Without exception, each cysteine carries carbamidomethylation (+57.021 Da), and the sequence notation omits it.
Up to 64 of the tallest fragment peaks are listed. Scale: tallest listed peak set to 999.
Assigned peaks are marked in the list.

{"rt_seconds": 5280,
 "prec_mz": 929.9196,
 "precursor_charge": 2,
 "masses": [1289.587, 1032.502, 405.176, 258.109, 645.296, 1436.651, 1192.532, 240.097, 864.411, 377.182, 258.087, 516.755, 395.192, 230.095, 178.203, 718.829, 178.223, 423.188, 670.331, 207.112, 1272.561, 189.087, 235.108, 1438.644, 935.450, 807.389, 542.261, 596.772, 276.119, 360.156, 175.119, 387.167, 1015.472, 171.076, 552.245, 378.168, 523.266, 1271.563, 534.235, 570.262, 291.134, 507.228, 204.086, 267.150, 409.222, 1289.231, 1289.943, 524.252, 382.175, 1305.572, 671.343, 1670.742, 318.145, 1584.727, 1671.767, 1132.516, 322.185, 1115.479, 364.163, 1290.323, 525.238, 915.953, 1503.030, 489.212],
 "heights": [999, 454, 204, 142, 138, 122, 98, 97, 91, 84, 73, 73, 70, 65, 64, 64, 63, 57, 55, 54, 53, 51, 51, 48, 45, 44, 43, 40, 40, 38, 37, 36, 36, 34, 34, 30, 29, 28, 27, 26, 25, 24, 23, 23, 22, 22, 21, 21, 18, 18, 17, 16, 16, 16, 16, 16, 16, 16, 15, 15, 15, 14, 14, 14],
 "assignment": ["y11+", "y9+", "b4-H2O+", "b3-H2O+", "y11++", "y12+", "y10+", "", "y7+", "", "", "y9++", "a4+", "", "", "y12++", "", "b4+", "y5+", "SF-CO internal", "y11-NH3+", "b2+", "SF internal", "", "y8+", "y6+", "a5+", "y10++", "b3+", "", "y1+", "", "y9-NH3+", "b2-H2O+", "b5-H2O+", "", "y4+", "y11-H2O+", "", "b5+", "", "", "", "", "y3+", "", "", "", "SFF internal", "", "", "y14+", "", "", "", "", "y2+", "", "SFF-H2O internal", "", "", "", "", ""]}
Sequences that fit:
  STSFFPCPAGHFNSFR [high]
Chemical formula: C85H115N23O23S
Explained intensity: 77%
Bond coverage: 14 of 15
Neutral mass: 1857.825 Da
Stretches of unproven order: S1-T2

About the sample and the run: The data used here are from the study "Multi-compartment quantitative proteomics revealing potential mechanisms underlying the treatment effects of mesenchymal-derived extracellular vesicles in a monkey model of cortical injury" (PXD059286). Source species: Macaca mulatta. Sample conditions: material: depleted plasma; health: cortical injury of primary motor cortex; time: 14 days after injury (before second infusion). The protein sample was treated with trypsin for digestion. Peptides were fragmented with HCD and the spectra were recorded on Orbitrap Fusion Lumos.